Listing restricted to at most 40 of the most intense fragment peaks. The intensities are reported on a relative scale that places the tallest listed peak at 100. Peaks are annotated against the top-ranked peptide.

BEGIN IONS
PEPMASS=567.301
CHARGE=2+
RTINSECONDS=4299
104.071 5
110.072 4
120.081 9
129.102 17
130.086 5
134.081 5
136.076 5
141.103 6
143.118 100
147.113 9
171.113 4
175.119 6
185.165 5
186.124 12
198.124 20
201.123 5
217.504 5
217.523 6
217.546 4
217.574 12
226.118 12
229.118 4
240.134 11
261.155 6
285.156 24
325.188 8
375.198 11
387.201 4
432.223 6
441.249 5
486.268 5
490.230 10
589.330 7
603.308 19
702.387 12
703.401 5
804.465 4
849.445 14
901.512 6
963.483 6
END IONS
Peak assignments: y(1) at 147.113 | y(2) at 261.155 | y(3) at 375.198 | y(4) at 490.230 | y(5) at 603.308 | y(7) at 849.445 | y(8) at 963.483 | b(1) at 171.113 | b(2) at 285.156 | b(3) at 432.223 | y(1)-H2O at 129.102 | y(1)-NH3 at 130.086 | a(1) at 143.118 | internal ID-CO at 201.123 | internal ID at 229.118 | Imm-F at 120.081
Assignment: [+57.0215]-INFVIDNNK (85%); alternatively another sequence or form (15%)
Mods: carbamidomethylation on the N-terminus; Cleavages seen: 8 of 8; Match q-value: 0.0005; Source protein: Cold shock domain-containing protein E1 (CSDE1, O75534)

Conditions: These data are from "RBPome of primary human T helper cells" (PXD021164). The sample analysed here came from Homo sapiens. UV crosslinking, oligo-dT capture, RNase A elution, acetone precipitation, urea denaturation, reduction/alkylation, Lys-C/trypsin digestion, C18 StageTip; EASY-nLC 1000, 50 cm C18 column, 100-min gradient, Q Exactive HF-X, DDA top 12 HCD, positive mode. Experimental condition: material: CD4+ T helper cells (TH0 culture); treatment: UV crosslinking; extract: oligo-dT RNA interactome capture eluate, RNase treated. Proteins were cut into peptides with trypsin. Fragmentation: HCD.